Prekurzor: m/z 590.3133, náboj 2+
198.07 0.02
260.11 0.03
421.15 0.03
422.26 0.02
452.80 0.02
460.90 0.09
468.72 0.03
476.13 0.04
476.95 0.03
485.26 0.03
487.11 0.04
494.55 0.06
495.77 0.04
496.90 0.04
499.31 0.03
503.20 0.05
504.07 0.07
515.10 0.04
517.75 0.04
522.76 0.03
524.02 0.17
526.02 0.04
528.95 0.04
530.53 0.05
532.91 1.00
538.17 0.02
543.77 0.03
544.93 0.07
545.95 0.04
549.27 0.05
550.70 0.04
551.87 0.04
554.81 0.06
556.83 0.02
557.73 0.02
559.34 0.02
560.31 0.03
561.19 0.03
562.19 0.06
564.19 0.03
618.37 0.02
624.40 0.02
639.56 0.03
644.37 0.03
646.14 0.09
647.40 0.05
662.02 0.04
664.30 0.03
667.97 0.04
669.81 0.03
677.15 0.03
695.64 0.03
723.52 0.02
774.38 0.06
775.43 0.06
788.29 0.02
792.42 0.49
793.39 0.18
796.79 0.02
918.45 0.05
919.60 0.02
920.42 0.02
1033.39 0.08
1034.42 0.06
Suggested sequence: DGSKPKC(+57.02)FLK [near certain]
Mods: carbamidomethylation on C7
Theoretical neutral mass: 1178.6118 Da
Precursor error: +0.2 ppm
Backbone bonds with an ion: 4 of 9
Protein: Uncharacterized membrane protein C16E9.09c (SPBC16E9.09c, O14324)
Position in protein: 25-34
Residues the ladder does not order: G2-K4, K6-L9
Identified fragments:
m/z 532.91: y9++
m/z 792.42: y6
m/z 793.39: y6 iso1
m/z 524.02: y9-H2O++
m/z 460.90: y7++ or b8++
m/z 1033.39: b9
m/z 549.27: y4-H2O
m/z 485.26: b5

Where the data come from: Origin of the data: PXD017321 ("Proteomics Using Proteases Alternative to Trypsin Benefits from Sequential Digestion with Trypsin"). Sample source (organism): Schizosaccharomyces pombe OY26. The sample: strain: oy26; material: whole cell lysate; extract: in-gel digest with AspN. The proteins were cleaved with Asp-N. Data were collected with CID fragmentation on LTQ Orbitrap Elite. Expect fragment mass errors of up to 0.5 m/z.